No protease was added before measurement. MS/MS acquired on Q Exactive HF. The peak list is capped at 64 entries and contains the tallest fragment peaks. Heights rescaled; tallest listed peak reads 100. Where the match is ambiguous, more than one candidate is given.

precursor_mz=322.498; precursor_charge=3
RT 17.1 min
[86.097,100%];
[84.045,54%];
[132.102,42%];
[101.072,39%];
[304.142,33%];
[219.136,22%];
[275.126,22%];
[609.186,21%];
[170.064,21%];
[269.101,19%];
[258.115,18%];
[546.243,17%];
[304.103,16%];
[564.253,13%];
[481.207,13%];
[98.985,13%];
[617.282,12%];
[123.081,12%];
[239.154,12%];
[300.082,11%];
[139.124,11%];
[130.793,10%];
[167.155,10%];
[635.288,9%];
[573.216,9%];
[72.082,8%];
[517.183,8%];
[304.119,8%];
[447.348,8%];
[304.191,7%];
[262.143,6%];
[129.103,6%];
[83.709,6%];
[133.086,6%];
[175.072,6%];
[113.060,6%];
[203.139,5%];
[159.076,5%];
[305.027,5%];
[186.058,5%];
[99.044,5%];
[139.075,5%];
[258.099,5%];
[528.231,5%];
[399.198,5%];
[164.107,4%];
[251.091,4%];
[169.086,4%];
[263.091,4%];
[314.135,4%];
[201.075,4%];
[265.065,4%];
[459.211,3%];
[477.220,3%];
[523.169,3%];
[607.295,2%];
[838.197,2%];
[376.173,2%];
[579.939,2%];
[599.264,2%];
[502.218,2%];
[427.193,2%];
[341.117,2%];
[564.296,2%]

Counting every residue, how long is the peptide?
The peptide is 9 residues long.

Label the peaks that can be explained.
[(132.10, "y1"), (203.14, "y2"), (275.13, "b2"), (376.17, "b3"), (477.22, "b4"), (564.25, "b5"), (635.29, "b6"), (459.21, "b4-H2O"), (546.24, "b5-H2O"), (617.28, "b6-H2O"), (607.30, "a6"), (427.19, "internal HTTS"), (84.05, "immonium Q-NH3"), (86.10, "immonium L/I"), (101.07, "immonium Q")]

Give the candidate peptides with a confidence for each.
HHTTSAQAL [99%]

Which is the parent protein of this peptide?
Inactive histone-lysine N-methyltransferase 2E (KMT2E, Q8IZD2), residues 1731 to 1739.